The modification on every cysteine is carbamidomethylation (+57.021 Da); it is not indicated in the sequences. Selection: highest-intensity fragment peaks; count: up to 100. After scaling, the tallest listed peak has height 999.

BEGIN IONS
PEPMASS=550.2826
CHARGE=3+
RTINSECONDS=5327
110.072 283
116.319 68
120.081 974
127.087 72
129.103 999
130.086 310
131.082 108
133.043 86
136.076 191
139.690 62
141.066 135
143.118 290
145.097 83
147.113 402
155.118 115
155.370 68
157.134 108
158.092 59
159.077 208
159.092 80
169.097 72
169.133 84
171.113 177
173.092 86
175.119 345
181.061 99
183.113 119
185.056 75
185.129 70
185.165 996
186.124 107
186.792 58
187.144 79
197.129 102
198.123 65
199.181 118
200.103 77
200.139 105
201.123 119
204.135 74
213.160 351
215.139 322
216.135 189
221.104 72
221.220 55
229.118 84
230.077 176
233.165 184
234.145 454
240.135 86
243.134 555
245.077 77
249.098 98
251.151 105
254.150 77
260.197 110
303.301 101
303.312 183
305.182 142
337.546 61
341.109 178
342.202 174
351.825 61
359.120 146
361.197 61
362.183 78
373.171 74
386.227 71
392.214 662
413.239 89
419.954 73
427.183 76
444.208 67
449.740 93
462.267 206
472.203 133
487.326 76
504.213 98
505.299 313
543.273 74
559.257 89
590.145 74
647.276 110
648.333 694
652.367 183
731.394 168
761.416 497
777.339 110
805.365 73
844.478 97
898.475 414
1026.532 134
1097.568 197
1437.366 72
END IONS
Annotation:
129.103  y1-H2O
130.086  y1-NH3
143.118  a2
147.113  y1
171.113  b2
187.144  y3²⁺
260.197  y2
487.326  y4
543.273  b5
731.394  y6
805.365  b7
844.478  y7
ID: AVKEDMMIEDNLLK 0.90
PTMs: none; Molecular formula: C70H121N17O24S2; Precursor mass error: +2.9 ppm; Protein's organism: Mus musculus; Neutral mass: 1647.826 Da; Stretches of unproven order: A1-V2, K3-D5, E9-D10
Likely also present: LVLEVAQHLGESTVR (3+), giving y1 175.119, b2 213.160, y4 462.267, y6 648.333, y7 761.416, y8 898.475, y9 1026.532, y10 1097.568

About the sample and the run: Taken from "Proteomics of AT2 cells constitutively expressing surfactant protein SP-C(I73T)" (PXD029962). Organism of origin: Mus musculus. Sample conditions: strain: C57BL/6J; material: isolated lung alveolar type 2 cells; genotype: wild type (WT/CreERT). Proteolysis: trypsin. Data were collected with HCD fragmentation on Q Exactive HF.